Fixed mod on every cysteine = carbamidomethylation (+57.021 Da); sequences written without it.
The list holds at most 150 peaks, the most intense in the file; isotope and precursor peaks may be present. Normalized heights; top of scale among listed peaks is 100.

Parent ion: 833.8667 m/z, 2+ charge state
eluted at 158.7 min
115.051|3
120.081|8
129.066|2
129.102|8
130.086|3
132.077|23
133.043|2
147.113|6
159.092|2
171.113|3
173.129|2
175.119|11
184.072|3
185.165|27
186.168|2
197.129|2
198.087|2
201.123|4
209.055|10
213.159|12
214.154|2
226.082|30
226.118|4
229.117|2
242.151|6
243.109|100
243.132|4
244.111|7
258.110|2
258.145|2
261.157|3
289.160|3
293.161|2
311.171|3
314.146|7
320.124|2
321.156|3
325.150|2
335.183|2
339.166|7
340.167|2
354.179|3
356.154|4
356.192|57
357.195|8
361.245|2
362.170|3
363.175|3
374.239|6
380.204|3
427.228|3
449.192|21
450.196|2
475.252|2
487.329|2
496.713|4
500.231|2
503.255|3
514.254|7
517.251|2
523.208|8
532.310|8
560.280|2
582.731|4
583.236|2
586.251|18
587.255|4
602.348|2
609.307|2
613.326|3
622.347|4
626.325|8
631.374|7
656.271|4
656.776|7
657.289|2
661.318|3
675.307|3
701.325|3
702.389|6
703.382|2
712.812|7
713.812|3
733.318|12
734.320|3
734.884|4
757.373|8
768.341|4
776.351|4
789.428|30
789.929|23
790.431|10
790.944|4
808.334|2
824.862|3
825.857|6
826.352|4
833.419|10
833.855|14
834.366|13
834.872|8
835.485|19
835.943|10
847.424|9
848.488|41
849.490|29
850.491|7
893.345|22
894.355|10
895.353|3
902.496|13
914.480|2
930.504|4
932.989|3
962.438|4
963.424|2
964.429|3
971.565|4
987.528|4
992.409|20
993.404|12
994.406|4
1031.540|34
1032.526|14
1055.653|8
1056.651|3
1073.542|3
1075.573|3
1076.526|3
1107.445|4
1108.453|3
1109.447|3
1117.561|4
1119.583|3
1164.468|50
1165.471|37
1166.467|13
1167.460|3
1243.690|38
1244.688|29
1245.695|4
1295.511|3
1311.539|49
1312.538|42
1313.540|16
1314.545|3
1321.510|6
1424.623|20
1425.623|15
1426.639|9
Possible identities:
- NQLFGDVCFHCNR (secure)
Mods: only the fixed ones
Bond coverage: 11 of 12
Species: Homo sapiens
Measured neutral mass: 1665.719 Da
Residues whose order the peaks leave open: N1-Q2
Annotated peaks: 120.081: imm. F, 133.043: imm. C(cam), 175.119: y1, 214.154: int(QL-CO), 226.082: b2-NH3, 242.151: int(QL), 243.109: b2, 244.111: b2 iso1, 261.157: int(LF), 289.160: y2, 320.124: int(FGD), 339.166: b3-NH3, 340.167: b3-NH3 iso1, 356.192: b3, 357.195: b3 iso1, 449.192: y3, 450.196: y3 iso1, 496.713: y7^2, 503.255: b4, 560.280: b5, 582.731: y9^2, 583.236: y9^2 iso1, 586.251: y4, 587.255: y4 iso1, 656.271: y10^2, 675.307: b6, 712.812: y11^2, 733.318: y5, 734.320: y5 iso1, 824.862: precursor-H2O^2, 893.345: y6, 894.355: y6 iso1, 895.353: y6 iso2, 992.409: y7, 993.404: y7 iso1, 994.406: y7 iso2, 1107.445: y8, 1108.453: y8 iso1, 1164.468: y9, 1165.471: y9 iso1, 1166.467: y9 iso2, 1311.539: y10, 1312.538: y10 iso1, 1313.540: y10 iso2, 1314.545: y10 iso3, 1424.623: y11, 1425.623: y11 iso1

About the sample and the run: Species: Homo sapiens. Sample details: material: peripheral blood mononuclear cell nuclear extract; treatment: none (nuclear proteome); extract: nuclear extract, FASP digest; method: label-free, SAX fractionation; fraction: SAX pH 11. Fragmentation mode: HCD.